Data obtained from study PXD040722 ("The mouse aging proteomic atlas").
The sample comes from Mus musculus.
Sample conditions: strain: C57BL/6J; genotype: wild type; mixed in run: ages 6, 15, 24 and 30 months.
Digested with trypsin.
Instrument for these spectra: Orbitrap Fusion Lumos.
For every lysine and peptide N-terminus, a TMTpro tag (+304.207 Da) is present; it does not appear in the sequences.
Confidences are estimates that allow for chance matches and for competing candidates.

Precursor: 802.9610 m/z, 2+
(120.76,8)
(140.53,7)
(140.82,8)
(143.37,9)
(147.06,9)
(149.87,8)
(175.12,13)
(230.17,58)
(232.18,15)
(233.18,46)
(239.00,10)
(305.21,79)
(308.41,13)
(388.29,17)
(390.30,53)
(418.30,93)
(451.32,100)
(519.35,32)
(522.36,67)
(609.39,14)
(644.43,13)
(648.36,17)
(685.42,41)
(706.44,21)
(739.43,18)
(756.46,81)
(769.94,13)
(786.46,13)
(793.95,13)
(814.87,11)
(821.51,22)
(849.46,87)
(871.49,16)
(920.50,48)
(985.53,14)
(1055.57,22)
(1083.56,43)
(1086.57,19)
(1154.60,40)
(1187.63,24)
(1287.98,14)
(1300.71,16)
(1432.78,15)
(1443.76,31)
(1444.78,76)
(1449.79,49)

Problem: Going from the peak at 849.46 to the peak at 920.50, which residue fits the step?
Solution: The spacing of 71.04 matches alanine (A), whose residue mass is 71.04.

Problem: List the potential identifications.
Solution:
1) LTTNDAYAK [very high]

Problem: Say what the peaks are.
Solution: {"451.32": "y1", "418.30": "b1", "849.46": "b5", "756.46": "y4", "305.21": "tag ion", "522.36": "y2", "390.30": "a1", "920.50": "b6", "1083.56": "b7", "685.42": "y3", "1154.60": "b8", "519.35": "b2", "1187.63": "y8", "1055.57": "a7", "1086.57": "y7", "739.43": "y4-NH3", "871.49": "y5", "985.53": "y6", "793.95": "precursor-H2O^2"}

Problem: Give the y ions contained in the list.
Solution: y1, y2, y3, y4, y5, y6, y7 and y8.

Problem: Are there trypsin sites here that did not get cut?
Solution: The peptide contains none.